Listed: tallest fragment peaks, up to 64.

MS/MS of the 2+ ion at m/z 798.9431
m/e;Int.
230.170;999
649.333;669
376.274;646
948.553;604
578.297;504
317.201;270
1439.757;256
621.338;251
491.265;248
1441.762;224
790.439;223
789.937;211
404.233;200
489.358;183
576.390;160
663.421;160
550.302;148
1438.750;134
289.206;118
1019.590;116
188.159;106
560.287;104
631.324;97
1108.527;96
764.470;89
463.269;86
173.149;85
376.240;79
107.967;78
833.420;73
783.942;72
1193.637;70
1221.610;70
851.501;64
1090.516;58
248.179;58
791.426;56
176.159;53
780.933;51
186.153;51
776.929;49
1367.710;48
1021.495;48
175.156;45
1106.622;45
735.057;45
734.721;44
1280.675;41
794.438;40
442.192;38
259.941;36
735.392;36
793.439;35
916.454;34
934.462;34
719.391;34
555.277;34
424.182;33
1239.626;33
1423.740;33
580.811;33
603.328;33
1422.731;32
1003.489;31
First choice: (+229.16)-SSSSAPSTSSIK(+229.16) 99%
Mods: a TMT 6/10/11-plex tag on the N-terminus and a TMT 6/10/11-plex tag on K12; Formula: C61[13C]8H119N15[15N]2O25; Calculated mass: 1595.8772 Da; Mass error: -3.5 ppm; Intensity explained: 77%; Cleavages seen: 11 of 11; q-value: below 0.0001; Protein match: Mitotic checkpoint serine/threonine-protein kinase BUB1 beta (Bub1b, Q9Z1S0); Position in protein: 677-688; Observed mass: 1595.872 Da
Ions assigned: {"tag ion": 230.170, "a1": 289.206, "b1": 317.201, "a2": 376.240, "y1": 376.274, "b2": 404.233, "a3": 463.269, "y2": 489.358, "b3": 491.265, "a4": 550.302, "b4-H2O": 560.287, "y3": 576.390, "b4": 578.297, "a5": 621.338, "b5-H2O": 631.324, "b5": 649.333, "y4": 663.421, "y5": 764.470, "precursor-H2O++": 789.937, "precursor-H2O++ 13C": 790.439, "b7": 833.420, "y6": 851.501, "b8-H2O": 916.454, "b8": 934.462, "y7": 948.553, "b9-H2O": 1003.489, "y8": 1019.590, "b9": 1021.495, "b10-H2O": 1090.516, "y9": 1106.622, "b10": 1108.527, "b11": 1221.610, "y11": 1280.675}

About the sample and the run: The analysed material came from Mus musculus. enzyme=trypsin. Which instrument and fragmentation? Q Exactive Plus and HCD.